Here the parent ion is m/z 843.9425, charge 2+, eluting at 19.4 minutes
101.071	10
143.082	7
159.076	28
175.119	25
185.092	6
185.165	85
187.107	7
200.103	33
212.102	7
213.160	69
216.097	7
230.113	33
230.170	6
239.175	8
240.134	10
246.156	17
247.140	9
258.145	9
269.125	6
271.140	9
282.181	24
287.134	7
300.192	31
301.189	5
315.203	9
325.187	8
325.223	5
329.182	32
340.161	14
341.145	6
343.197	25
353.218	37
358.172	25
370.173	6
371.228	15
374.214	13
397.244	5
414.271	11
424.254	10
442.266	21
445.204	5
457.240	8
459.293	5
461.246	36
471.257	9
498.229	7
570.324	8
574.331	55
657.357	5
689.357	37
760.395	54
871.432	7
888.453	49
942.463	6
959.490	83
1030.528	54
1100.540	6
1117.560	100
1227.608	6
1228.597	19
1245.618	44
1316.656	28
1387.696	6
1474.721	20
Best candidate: IVSAAQSAAQADLSQAR
Assignment confidence: very high, 99%
Modified residues: none; Molecular formula: C69H119N23O26; Theoretical neutral mass: 1685.8697 Da; Cleavages seen: 15 of 16; Protein: ATP synthase subunit b (atpF, A0A6P1ZK33); Organism: Oceanidesulfovibrio marinus; Observed mass: 1685.870 Da; Residues the ladder does not order: I1-V2
Annotated peaks: 101.071: immonium Q | 143.082: int(AA) | 159.076: int(SA) | 175.119: y1 | 185.165: a2 | 187.107: int(VS) | 200.103: int(AQ) | 212.102: int(SAA-H2O) | 213.160: b2 | 216.097: int(QS) | 230.113: int(SAA) | 240.134: int(VSA-H2O) | 246.156: y2 | 258.145: int(VSA) | 269.125: int(AQS-H2O) | 271.140: int(AAQ) | 282.181: b3-H2O | 287.134: int(AQS) | 300.192: b3 | 329.182: int(LSQ) | 353.218: b4-H2O | 358.172: int(SAAQ) | 371.228: b4 | 374.214: y3 | 414.271: a5 | 424.254: b5-H2O | 442.266: b5 | 461.246: y4 | 570.324: b6 | 574.331: y5 | 657.357: b7 | 689.357: y6 | 760.395: y7 | 871.432: y8-NH3 | 888.453: y8 | 942.463: y9-NH3 | 959.490: y9 | 1030.528: y10 | 1100.540: y11-NH3 | 1117.560: y11 | 1227.608: y12-H2O | 1228.597: y12-NH3 | 1245.618: y12 | 1316.656: y13 | 1387.696: y14 | 1474.721: y15

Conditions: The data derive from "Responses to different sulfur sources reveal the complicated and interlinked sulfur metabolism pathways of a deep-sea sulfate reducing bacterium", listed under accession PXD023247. The material is from Oceanidesulfovibrio marinus. Recorded for this sample: run type: fraction series; strain: CS1; material: cells. Protein digestion was performed with trypsin. The instrument was Q Exactive Plus, and the fragmentation method was HCD.